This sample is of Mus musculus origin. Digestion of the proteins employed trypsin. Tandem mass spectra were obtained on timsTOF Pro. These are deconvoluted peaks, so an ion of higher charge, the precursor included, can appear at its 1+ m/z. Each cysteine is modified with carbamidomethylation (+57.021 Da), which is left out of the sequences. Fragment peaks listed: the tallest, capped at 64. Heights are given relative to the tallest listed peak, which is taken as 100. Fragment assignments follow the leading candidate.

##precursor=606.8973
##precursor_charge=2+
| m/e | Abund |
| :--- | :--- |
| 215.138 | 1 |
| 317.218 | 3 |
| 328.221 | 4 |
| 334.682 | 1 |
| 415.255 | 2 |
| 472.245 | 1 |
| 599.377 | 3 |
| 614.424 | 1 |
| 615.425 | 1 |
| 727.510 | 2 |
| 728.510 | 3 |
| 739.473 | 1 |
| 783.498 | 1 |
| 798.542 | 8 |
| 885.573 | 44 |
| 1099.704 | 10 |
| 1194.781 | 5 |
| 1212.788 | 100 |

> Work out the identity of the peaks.
y3 +GLK at 317.218, y6 +LAL at 614.424, y7 +L at 727.510, y8 +A at 798.542, y9 +S at 885.573, y10 +K(+86.04) at 1099.704, b2 +LK(+86.04) at 328.221, b3 +S at 415.255, b5 +AL at 599.377, b7 +LA at 783.498, parent at 1212.788

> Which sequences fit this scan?
1) LK(+86.04)SALLALGLK: 90%

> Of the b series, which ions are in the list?
b2, b3, b5 and b7.

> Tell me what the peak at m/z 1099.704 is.
The peak at m/z 1099.704 is assigned to y10, which represents the last 10 residues (KSALLALGLK), charge 1+.

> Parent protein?
Splicing factor 3A subunit 3 (Sf3a3, Q9D554), residues 263 to 273.